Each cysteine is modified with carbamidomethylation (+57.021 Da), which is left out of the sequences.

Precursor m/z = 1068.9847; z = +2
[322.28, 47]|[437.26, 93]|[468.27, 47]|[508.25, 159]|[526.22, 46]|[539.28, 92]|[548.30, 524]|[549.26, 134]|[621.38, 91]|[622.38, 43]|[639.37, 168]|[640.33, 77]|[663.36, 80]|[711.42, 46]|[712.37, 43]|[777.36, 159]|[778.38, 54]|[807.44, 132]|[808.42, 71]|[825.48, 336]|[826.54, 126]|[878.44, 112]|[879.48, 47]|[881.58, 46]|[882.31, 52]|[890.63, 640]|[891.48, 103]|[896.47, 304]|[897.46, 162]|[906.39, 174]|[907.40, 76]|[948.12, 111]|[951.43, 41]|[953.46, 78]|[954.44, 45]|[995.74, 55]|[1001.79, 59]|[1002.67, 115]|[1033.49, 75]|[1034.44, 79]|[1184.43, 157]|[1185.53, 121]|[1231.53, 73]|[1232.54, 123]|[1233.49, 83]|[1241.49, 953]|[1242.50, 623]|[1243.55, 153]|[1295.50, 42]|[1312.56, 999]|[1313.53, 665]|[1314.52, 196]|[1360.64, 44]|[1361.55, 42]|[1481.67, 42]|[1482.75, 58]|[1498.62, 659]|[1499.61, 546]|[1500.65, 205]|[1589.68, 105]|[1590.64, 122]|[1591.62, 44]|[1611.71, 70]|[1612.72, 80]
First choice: ELDPALWAGDYENDPEFR [0.90]
Theoretical neutral mass: 2135.9436 Da
Error: +5.3 ppm
Bond coverage: 12 of 17
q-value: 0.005
Stretches of unproven order: E1-L2, P4-A5, D10-Y11, P15-E16, F17-R18
Ion assignments: 322.28 -> y2 | 437.26 -> b4-H2O | 508.25 -> b5-H2O | 526.22 -> b5 | 548.30 -> y4 | 549.26 -> y4 13C | 621.38 -> b6-H2O | 622.38 -> b6-H2O 13C | 639.37 -> b6 | 640.33 -> b6 13C | 663.36 -> y5 | 777.36 -> y6 | 778.38 -> y6 13C | 807.44 -> b7-H2O | 825.48 -> b7 | 826.54 -> b7 13C | 878.44 -> b8-H2O | 881.58 -> y15-H2O 2+ | 890.63 -> y15 2+ | 896.47 -> b8 | 897.46 -> b8 13C | 906.39 -> y7 | 907.40 -> y7 13C | 948.12 -> y16 2+ | 953.46 -> b9 | 954.44 -> b9 13C | 1184.43 -> y9 | 1185.53 -> y9 13C | 1231.53 -> b11 | 1241.49 -> y10 | 1242.50 -> y10 13C | 1295.50 -> y11-NH3 | 1312.56 -> y11 | 1313.53 -> y11 13C | 1360.64 -> b12 | 1361.55 -> b12 13C | 1481.67 -> y12-NH3 | 1498.62 -> y12 | 1499.61 -> y12 13C | 1589.68 -> b14 | 1590.64 -> b14 13C | 1611.71 -> y13 | 1612.72 -> y13 13C

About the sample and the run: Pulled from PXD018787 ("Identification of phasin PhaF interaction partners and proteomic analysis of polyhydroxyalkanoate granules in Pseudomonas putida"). The sample analysed here came from Pseudomonas putida KT2440. Sample details: strain: KT2440; material: PHA granules; medium: M63 nitrogen-limited minimal medium with 15 mM sodium octanoate; time: 24 hours; extract: sucrose gradient granule isolation. Enzymatic digestion was performed using trypsin. Recorded with CID fragmentation (instrument: LTQ Orbitrap Velos). Fragment m/z values are accurate only to about 0.5.